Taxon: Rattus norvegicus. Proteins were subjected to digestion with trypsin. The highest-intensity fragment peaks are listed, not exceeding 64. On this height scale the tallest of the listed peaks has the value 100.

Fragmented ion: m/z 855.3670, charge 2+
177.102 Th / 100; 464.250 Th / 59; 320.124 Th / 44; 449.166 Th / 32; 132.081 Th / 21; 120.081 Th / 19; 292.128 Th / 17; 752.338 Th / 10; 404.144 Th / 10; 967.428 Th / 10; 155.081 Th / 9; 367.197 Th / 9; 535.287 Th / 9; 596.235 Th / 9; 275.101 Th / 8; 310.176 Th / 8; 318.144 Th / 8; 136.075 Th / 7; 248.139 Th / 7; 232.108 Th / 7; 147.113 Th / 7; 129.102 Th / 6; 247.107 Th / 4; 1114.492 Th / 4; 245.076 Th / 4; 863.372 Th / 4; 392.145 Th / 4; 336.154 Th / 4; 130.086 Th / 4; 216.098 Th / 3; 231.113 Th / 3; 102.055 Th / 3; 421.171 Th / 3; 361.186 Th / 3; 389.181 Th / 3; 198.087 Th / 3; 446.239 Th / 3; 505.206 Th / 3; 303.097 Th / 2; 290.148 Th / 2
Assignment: [+57.0215]-FDEFFSQGC[+57.0215]APGYK, probability 0.70; else anything else, probability 0.30
Precursor neutral mass: 1708.719 Da
Fragment ions: {"147.113": "y1+", "310.176": "y2+", "367.197": "y3+", "464.250": "y4+", "535.287": "y5+", "752.338": "y7+", "967.428": "y9+", "1114.492": "y10+", "320.124": "b2+", "449.166": "b3+", "596.235": "b4+", "129.102": "y1-H2O+", "130.086": "y1-NH3+", "446.239": "y4-H2O+", "863.372": "y8-NH3+", "177.102": "a1+", "292.128": "a2+", "421.171": "a3+", "155.081": "int. PG", "198.087": "int. SQ-H2O", "216.098": "int. SQ", "245.076": "int. DE", "318.144": "int. PGY", "389.181": "int. APGY", "392.145": "int. DEF", "102.055": "imm. E", "120.081": "imm. F", "136.075": "imm. Y"}